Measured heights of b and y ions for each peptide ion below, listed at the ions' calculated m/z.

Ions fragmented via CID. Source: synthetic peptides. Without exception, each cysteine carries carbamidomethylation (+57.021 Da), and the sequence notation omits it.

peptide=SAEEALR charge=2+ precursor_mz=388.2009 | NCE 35
    159.076:38 = b2
    175.119:25 = y1
    244.645:1 = y4(2+)
    288.119:24 = b3
    288.203:24 = y2
    309.166:26 = y5(2+)
    344.685:5 = y6(2+)
    359.240:31 = y3
    417.162:10 = b4
    488.199:40 = b5
    488.283:40 = y4
    601.283:6 = b6
    617.325:100 = y5
    688.362:2 = y6

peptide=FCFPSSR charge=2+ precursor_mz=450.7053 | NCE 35
    175.119:1 = y1
    262.151:1 = y2
    297.156:1 = y5(2+)
    308.106:55 = b2
    349.183:2 = y3
    377.171:5 = y6(2+)
    446.236:29 = y4
    455.175:2 = b3
    552.228:1 = b4
    593.304:100 = y5
    639.260:1 = b5
    726.292:1 = b6
    753.335:3 = y6

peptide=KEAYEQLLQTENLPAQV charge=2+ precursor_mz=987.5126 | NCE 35
    317.182:1 = y3
    329.182:1 = b3
    414.235:52 = y4
    488.261:1 = b8(2+)
    492.245:3 = b4
    527.319:7 = y5
    552.290:1 = b9(2+)
    621.288:5 = b5
    641.362:4 = y6
    667.335:1 = b11(2+)
    724.357:1 = b12(2+)
    749.346:6 = b6
    770.404:5 = y7
    780.899:7 = b13(2+)
    829.425:3 = b14(2+)
    862.430:23 = b7
    864.944:7 = b15(2+)
    871.452:17 = y8
    928.973:31 = b16(2+)
    975.515:28 = b8
    999.511:8 = y9
    1103.573:36 = b9
    1112.595:14 = y10
    1204.621:12 = b10
    1225.679:5 = y11
    1333.663:12 = b11
    1353.737:4 = y12
    1447.706:9 = b12
    1482.780:3 = y13
    1560.790:100 = b13
    1645.843:1 = y14
    1657.843:1 = b14
    1716.880:1 = y15
    1728.880:6 = b15
    1845.923:1 = y16

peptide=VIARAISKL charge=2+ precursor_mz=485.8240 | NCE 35
    213.160:16 = b2
    256.171:1 = b5(2+)
    260.197:17 = y2
    266.179:1 = y5(2+)
    284.197:2 = b3
    312.713:1 = b6(2+)
    344.229:1 = y6(2+)
    347.229:26 = y3
    356.229:1 = b7(2+)
    379.748:13 = y7(2+)
    420.277:28 = b8(2+)
    436.290:16 = y8(2+)
    440.298:6 = b4
    460.313:3 = y4
    511.335:8 = b5
    531.350:4 = y5
    624.419:100 = b6
    687.451:5 = y6
    711.451:91 = b7
    758.488:50 = y7
    839.546:17 = b8
    871.572:3 = y8

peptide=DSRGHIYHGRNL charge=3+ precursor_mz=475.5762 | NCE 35
    180.087:1 = b3(2+)
    203.066:1 = b2
    230.137:1 = y4(2+)
    246.145:1 = y2
    277.128:11 = b5(2+)
    298.667:71 = y5(2+)
    333.670:29 = b6(2+)
    359.167:4 = b3
    380.198:47 = y6(2+)
    459.267:59 = y4
    483.731:14 = b8(2+)
    505.270:1 = y8(2+)
    512.241:1 = b9(2+)
    533.781:5 = y9(2+)
    553.248:58 = b5
    590.292:5 = b10(2+)
    596.326:100 = y5
    611.831:1 = y10(2+)
    647.313:15 = b11(2+)
    655.347:19 = y11(2+)
    666.332:38 = b6
    759.390:30 = y6
    829.395:27 = b7
    872.474:2 = y7
    966.454:1 = b8
    1009.533:1 = y8
    1023.476:1 = b9
    1066.554:1 = y9

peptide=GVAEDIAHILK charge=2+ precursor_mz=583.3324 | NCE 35
    228.134:6 = b3
    260.197:9 = y2
    291.192:1 = y5(2+)
    347.734:1 = y6(2+)
    357.177:4 = b4
    373.281:13 = y3
    397.196:1 = b8(2+)
    405.248:4 = y7(2+)
    469.769:8 = y8(2+)
    472.204:6 = b5
    505.287:100 = y9(2+)
    510.280:32 = b10(2+)
    510.340:32 = y4
    554.822:6 = y10(2+)
    585.288:1 = b6
    656.325:7 = b7
    694.461:22 = y6
    793.384:14 = b8
    809.488:43 = y7
    906.468:21 = b9
    938.531:23 = y8
    1009.568:35 = y9
    1019.552:23 = b10
    1108.636:1 = y10

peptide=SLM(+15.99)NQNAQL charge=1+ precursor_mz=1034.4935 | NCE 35
    331.198:1 = y3
    348.159:2 = b3
    445.241:3 = y4
    462.202:4 = b4
    573.299:20 = y5
    590.260:30 = b5
    687.342:50 = y6
    704.303:26 = b6
    775.340:93 = b7
    834.377:31 = y7
    903.399:100 = b8
    947.461:1 = y8

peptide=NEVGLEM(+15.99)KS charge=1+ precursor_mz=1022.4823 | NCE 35
    343.161:3 = b3
    381.180:25 = y3
    400.183:4 = b4
    510.223:21 = y4
    513.267:15 = b5
    623.307:15 = y5
    642.309:43 = b6
    680.328:86 = y6
    779.397:100 = y7
    789.345:31 = b7
    908.439:13 = y8
    917.440:94 = b8

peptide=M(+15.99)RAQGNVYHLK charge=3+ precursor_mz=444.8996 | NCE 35
    130.602:1 = y2(2+)
    147.113:4 = y1
    152.576:1 = b2(2+)
    188.094:1 = b3(2+)
    199.132:2 = y3(2+)
    252.123:9 = b4(2+)
    260.197:12 = y2
    280.634:13 = b5(2+)
    280.663:13 = y4(2+)
    304.144:2 = b2
    330.197:13 = y5(2+)
    337.656:36 = b6(2+)
    375.181:5 = b3
    387.190:30 = b7(2+)
    387.219:30 = y6(2+)
    397.256:18 = y3
    415.730:15 = y7(2+)
    468.721:1 = b8(2+)
    479.759:1 = y8(2+)
    503.239:16 = b4
    515.277:3 = y9(2+)
    537.251:25 = b9(2+)
    560.261:100 = b5
    560.319:100 = y4
    593.793:18 = b10(2+)
    659.388:25 = y5
    674.304:29 = b6
    773.372:9 = b7
    773.430:9 = y6
    830.452:6 = y7
    936.436:1 = b8
    958.510:1 = y8

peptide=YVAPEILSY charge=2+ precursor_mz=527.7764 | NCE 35
    182.081:47 = y1
    263.139:14 = b2
    269.113:53 = y2
    334.176:14 = b3
    382.197:61 = y3
    431.229:3 = b4
    495.281:19 = y4
    560.271:16 = b5
    624.324:1 = y5
    673.356:100 = b6
    721.377:26 = y6
    786.440:82 = b7
    792.414:6 = y7
    873.472:56 = b8
    891.482:1 = y8

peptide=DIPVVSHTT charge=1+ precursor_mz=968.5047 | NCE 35
    326.171:11 = b3
    358.172:27 = y3
    425.239:15 = b4
    445.204:42 = y4
    524.308:13 = b5
    544.273:35 = y5
    611.340:8 = b6
    643.341:3 = y6
    740.394:100 = y7
    748.399:25 = b7
    849.446:46 = b8
    853.478:25 = y8

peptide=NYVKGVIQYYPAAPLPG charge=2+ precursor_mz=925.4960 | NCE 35
    278.114:1 = b2
    286.176:1 = y3
    377.182:6 = b3
    383.229:22 = y4
    454.266:8 = y5
    505.277:1 = b4
    525.303:1 = y6
    533.290:1 = b9(2+)
    562.298:1 = b5
    614.822:2 = b10(2+)
    622.356:85 = y7
    661.367:8 = b6
    663.348:1 = b11(2+)
    698.867:1 = b12(2+)
    734.385:13 = b13(2+)
    737.409:1 = y14(2+)
    774.451:25 = b7
    782.912:12 = b14(2+)
    785.419:40 = y8
    839.454:50 = b15(2+)
    868.475:2 = y16(2+)
    887.980:2 = b16(2+)
    902.509:11 = b8
    948.483:9 = y9
    1065.573:33 = b9
    1076.541:19 = y10
    1189.625:7 = y11
    1228.636:100 = b10
    1288.694:1 = y12
    1325.689:2 = b11
    1345.715:5 = y13
    1396.726:10 = b12
    1467.763:52 = b13
    1473.810:2 = y14
    1564.816:1 = b14
    1572.878:1 = y15
    1677.900:19 = b15

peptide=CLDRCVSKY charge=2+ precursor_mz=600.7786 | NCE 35
    182.081:6 = y1
    273.129:1 = b4(2+)
    274.122:12 = b2
    310.176:27 = y2
    353.144:4 = b5(2+)
    389.149:39 = b3
    397.208:26 = y3
    402.678:5 = b6(2+)
    406.708:12 = y6(2+)
    446.194:17 = b7(2+)
    464.221:7 = y7(2+)
    496.277:18 = y4
    510.242:100 = b8(2+)
    520.763:13 = y8(2+)
    545.250:10 = b4